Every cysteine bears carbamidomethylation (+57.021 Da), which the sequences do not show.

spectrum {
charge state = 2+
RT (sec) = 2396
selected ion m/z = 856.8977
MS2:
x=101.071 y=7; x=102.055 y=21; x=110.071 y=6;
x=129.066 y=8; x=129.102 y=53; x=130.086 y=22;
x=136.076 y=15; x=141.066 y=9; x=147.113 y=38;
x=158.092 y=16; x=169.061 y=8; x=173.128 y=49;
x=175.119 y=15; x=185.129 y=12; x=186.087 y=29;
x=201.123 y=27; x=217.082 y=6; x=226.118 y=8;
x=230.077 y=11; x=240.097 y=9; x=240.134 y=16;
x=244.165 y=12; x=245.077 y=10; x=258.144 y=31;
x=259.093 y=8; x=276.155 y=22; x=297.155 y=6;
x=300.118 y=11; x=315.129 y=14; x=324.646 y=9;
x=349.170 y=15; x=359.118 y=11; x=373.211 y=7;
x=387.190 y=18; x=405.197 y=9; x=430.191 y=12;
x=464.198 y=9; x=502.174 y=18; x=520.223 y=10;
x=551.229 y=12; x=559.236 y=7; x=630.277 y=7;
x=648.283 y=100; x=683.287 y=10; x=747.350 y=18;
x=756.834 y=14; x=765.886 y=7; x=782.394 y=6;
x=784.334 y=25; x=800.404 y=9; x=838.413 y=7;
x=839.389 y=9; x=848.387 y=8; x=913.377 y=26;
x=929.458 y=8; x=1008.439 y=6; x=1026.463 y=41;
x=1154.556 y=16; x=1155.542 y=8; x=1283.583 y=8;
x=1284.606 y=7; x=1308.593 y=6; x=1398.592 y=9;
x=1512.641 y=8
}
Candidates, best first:
#1 SLNDEKLETYDEEK [99%]
PTMs: none | Elemental formula: C72H113N17O31 | Theoretical neutral mass: 1711.7788 Da | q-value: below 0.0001 | Taxon: Homo sapiens | Precursor neutral mass: 1711.781 Da | Residues the ladder does not order: S1-L2, N3-D4
Matched peaks:
| m/z | ion |
|---|---|
| 102.055 | imm. E |
| 129.102 | y1-H2O |
| 130.086 | y1-NH3 |
| 136.076 | imm. Y |
| 147.113 | y1 |
| 173.128 | a2 |
| 201.123 | b2 |
| 217.082 | internal DE-CO |
| 230.077 | internal ND |
| 245.077 | internal DE |
| 258.144 | y2-H2O |
| 259.093 | internal EE |
| 276.155 | y2 |
| 297.155 | b3-H2O |
| 359.118 | internal NDE |
| 387.190 | y3-H2O |
| 405.197 | y3 |
| 430.191 | b4 |
| 520.223 | y4 |
| 559.236 | b5 |
| 683.287 | y5 |
| 756.834 | y12^2 |
| 782.394 | b7-H2O |
| 784.334 | y6 |
| 800.404 | b7 |
| 848.387 | p-NH3^2 |
| 913.377 | y7 |
| 929.458 | b8 |
| 1008.439 | y8-H2O |
| 1026.463 | y8 |
| 1154.556 | y9 |
| 1283.583 | y10 |
| 1308.593 | b11 |

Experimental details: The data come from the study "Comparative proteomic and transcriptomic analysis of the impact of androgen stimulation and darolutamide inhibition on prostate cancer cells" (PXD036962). Derived from Homo sapiens. Sample conditions: strain: VCaP; material: prostate cancer cell line. Digestion was done with trypsin. Run on Q Exactive Plus, fragmented with HCD.